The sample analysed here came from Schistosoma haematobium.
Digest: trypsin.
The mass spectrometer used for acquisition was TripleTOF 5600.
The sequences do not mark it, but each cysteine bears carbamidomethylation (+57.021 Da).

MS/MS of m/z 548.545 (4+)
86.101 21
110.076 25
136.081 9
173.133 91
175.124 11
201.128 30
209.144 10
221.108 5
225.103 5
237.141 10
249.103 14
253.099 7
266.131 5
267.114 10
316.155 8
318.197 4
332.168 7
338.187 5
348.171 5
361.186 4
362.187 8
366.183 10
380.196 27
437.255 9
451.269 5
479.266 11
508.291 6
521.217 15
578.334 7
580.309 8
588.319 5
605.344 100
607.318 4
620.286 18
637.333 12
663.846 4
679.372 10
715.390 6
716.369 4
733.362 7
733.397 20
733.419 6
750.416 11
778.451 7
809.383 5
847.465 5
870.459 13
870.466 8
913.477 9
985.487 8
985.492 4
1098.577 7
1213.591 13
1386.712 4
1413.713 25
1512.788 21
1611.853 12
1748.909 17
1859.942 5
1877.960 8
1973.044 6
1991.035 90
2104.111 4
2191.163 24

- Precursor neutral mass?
  2190.151 Da, where the mass equals 4 times (m/z − 1.00728).

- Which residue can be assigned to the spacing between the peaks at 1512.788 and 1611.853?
  Delta = 99.065; match: valine (V) (residue mass 99.068).

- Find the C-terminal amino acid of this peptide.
  It is arginine (R).

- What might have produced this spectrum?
  - SLLEHVVSLDIDHQPAYVR [0.99]

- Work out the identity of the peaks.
  605.344,y5
1991.035,y17
380.196,LEH internal
1413.713,y12
2191.163,precursor
1512.788,y13
733.397,y6
1748.909,y15
870.459,y7
1213.591,y10
1611.853,y14
679.372,b6
437.255,y3
985.487,y8
1877.960,y16
580.309,b5
778.451,b7
1098.577,y9
508.291,y4
1973.044,y17-H2O
588.319,y5-NH3
1859.942,y16-H2O
847.465,b8-H2O
2104.111,y18
716.369,y6-NH3
663.846,y11++